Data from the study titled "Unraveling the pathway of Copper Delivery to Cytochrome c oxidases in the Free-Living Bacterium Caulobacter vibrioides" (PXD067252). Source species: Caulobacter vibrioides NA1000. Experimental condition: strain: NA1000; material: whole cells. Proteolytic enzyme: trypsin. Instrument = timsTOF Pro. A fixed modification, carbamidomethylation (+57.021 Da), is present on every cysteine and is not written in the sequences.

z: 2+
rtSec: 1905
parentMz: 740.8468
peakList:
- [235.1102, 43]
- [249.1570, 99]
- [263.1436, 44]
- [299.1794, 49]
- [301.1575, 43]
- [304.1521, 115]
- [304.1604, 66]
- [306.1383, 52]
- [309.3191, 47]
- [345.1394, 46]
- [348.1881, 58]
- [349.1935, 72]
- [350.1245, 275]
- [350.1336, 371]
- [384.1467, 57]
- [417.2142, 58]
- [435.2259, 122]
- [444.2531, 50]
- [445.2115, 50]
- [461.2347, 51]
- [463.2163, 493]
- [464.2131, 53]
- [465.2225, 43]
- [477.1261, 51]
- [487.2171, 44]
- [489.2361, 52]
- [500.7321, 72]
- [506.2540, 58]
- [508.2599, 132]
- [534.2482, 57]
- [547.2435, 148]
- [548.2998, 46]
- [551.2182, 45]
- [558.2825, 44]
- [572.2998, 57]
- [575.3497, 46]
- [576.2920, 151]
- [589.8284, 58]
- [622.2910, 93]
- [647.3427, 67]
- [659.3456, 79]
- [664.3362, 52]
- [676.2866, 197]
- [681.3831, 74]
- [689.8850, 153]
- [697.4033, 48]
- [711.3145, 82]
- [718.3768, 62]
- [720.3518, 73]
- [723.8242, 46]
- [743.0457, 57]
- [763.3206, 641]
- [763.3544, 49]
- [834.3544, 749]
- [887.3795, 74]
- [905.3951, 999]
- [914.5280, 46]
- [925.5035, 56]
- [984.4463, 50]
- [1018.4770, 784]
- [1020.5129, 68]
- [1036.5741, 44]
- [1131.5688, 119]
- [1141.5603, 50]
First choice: DAYLLAASEQDER
Estimated confidence: 99%
Lower-ranked matches: none found
Modifications: none | Calculated monoisotopic mass: 1479.6842 Da | Explained intensity: 63% | Cleavages seen: 8 of 12 | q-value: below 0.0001 | From protein: UrcA family protein (CCNA_02728, A0A0H3CAK2) | Observed mass: 1479.679 Da | Residues whose order the peaks leave open: D1-Y3, Q10-D11, E12-R13
Annotated peaks:
304.1604 y2
547.2435 y4
676.2866 y5
763.3206 y6
834.3544 y7
905.3951 y8
1018.4770 y9
1131.5688 y10
350.1336 b3
463.2163 b4
647.3427 b6
718.3768 b7
887.3795 y8-H2O
500.7321 y9-H2O^2
445.2115 b4-H2O
558.2825 b5-H2O
435.2259 a4
345.1394 SEQ internal
348.1881 AYL internal